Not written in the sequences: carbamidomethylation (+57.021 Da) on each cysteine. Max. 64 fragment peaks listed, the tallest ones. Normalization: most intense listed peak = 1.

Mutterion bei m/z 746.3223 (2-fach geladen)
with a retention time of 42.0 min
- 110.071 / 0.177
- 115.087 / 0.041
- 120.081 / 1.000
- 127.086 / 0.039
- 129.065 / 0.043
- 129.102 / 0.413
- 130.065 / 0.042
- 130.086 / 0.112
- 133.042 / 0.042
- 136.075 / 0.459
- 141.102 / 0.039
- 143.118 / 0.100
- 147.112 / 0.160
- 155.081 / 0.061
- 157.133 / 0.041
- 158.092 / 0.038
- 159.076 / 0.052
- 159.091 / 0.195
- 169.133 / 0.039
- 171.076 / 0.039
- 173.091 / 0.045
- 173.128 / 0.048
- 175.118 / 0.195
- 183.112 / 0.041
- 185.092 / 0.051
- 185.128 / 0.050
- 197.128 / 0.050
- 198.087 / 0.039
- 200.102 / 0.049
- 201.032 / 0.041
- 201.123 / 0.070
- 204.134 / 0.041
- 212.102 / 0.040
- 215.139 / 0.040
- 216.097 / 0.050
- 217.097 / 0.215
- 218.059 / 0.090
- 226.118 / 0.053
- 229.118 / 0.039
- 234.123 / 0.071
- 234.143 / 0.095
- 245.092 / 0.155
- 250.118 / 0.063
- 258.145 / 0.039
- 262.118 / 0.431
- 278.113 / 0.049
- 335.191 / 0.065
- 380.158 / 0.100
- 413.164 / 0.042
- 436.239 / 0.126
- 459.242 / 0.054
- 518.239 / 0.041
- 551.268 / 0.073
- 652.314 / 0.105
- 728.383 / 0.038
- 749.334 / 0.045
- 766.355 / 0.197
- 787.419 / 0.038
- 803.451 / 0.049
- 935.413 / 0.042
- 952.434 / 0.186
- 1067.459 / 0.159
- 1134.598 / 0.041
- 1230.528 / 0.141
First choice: FNYDWNTDTTSK [99%]
Mods: none | Precursor error: -0.9 ppm | Backbone bonds with an ion: 10 of 11 | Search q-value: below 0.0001 | Order not shown by the fragments: F1-N2
Peak identities: 120.08 is immonium F | 129.10 is y1-H2O | 130.09 is y1-NH3 | 136.08 is immonium Y | 147.11 is y1 | 159.09 is immonium W | 198.09 is internal NT-H2O | 216.10 is internal NT | 234.12 is a2 | 234.14 is y2 | 245.09 is b2-NH3 | 250.12 is internal NY-CO | 262.12 is b2 | 278.11 is internal NY | 335.19 is y3 | 436.24 is y4 | 551.27 is y5 | 652.31 is y6 | 749.33 is y7-NH3 | 766.36 is y7 | 935.41 is y8-NH3 | 952.43 is y8 | 1067.46 is y9 | 1230.53 is y10

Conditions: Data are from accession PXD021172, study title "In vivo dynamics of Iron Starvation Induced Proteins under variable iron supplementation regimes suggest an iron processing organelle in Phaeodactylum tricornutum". The sample comes from Phaeodactylum tricornutum. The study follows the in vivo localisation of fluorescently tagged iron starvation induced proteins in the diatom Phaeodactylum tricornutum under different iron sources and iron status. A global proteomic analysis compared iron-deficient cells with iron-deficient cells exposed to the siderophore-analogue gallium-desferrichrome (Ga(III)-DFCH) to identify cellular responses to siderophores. Cells grown in Mf medium, then 3 days iron-deficient ± 1 µM Ga(III)-DFCH; sonication with digitonin, acetone precipitation, trypsin digestion, ZipTip desalting; nanoLC C18 50 cm, 2 h gradient, Q Exactive Plus, HCD Top20 DDA. The sample: material: cells. Digest: trypsin. Source instrument: Q Exactive Plus.